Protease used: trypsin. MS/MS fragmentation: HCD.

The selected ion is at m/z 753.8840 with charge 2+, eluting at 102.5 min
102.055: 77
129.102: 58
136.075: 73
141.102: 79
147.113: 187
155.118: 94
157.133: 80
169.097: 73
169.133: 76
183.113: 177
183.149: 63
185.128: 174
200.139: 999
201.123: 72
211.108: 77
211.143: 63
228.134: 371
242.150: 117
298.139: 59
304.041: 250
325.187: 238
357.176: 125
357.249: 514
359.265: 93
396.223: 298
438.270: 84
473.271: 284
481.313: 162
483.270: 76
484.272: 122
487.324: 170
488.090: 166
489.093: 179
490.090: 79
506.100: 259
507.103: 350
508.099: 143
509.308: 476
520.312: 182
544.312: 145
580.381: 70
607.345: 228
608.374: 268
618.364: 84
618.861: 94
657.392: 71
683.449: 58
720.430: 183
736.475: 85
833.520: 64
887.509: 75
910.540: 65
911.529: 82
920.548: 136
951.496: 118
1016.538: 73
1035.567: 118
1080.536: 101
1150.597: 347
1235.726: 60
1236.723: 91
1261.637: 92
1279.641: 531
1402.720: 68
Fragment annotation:
147.113 → y1 +K
357.249 → y3 +PI
520.312 → y4 +Y
607.345 → y5 +S
720.430 → y6 +L
833.520 → y7 +L
920.548 → y8 +S
1035.567 → y9 +D
1150.597 → y10 +D
1279.641 → y11 +E
228.134 → b2 +NL
357.176 → b3 +E
129.102 → y1-H2O
1261.637 → y11-H2O
211.108 → b2-NH3
200.139 → a2
183.113 → int SL-H2O
183.149 → int PI-CO
201.123 → int SL
211.143 → int PI
102.055 → Imm-E
136.075 → Imm-Y
Putative IDs:
* NLEDDSLLSYPIK [confident, 99%]
Mass error: -5.2 ppm | Explained intensity: 45% | Bond coverage: 10 of 12 | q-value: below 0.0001 | Residues the ladder does not order: N1-L2, P11-I12